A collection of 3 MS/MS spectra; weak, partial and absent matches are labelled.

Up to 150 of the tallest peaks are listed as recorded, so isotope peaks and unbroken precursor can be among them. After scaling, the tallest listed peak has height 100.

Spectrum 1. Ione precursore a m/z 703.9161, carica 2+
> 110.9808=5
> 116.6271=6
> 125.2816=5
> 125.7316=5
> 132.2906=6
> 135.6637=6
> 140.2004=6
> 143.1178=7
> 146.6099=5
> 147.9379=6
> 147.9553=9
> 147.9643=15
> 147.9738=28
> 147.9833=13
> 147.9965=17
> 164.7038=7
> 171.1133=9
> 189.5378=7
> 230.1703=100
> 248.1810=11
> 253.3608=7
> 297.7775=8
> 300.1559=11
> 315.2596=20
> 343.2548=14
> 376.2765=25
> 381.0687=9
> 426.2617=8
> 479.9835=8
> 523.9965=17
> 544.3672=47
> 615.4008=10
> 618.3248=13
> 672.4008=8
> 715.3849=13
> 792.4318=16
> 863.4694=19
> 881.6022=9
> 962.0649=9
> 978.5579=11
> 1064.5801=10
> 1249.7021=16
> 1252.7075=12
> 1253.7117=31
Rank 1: (+229.16)-ISSSSTAPAK(+229.16)
Chance of being right: 65%
What each peak is: 376.28 (y1), 544.37 (y3), 615.40 (y4), 1064.58 (y9), 343.25 (b1), 792.43 (b6), 863.47 (b7), 315.26 (a1), 230.17 (whole tag)

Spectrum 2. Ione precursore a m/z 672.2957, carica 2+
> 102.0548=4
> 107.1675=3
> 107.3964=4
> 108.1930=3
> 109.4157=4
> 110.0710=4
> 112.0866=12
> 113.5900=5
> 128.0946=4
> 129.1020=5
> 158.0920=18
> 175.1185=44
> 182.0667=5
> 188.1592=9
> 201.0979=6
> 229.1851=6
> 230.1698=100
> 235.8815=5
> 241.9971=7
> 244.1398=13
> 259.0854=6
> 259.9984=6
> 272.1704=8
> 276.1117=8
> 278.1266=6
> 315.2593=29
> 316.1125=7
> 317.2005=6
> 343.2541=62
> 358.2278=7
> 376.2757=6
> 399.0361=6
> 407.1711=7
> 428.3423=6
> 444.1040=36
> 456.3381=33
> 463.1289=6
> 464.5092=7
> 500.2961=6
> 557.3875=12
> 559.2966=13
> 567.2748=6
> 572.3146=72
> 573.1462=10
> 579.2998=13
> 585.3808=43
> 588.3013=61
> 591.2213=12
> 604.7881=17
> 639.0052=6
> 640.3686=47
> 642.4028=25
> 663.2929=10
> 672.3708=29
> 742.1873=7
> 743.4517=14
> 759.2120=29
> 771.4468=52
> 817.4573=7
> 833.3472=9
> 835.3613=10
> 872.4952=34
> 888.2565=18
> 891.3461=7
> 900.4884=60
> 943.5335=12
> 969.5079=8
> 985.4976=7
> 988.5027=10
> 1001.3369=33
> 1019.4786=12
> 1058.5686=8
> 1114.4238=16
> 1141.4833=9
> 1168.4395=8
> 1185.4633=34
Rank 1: no reliable match

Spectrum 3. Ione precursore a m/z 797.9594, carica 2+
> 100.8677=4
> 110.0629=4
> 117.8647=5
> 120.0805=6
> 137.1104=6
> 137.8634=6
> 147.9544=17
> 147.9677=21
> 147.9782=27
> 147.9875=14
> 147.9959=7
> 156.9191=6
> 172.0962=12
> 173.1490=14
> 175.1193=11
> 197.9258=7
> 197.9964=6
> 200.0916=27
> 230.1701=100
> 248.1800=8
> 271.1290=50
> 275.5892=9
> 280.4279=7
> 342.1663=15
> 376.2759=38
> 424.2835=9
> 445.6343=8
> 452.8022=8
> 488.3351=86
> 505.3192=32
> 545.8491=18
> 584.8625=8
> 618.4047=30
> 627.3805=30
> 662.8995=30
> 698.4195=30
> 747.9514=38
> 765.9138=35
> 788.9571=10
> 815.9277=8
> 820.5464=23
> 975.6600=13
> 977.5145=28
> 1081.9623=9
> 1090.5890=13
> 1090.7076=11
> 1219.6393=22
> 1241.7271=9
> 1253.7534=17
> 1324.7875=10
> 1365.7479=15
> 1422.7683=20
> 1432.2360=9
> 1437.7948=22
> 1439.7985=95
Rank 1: none found

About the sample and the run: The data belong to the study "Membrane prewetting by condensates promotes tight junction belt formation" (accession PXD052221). organism=Canis lupus familiaris. Proteins were proteolysed with trypsin. Spectra from Orbitrap Fusion Lumos.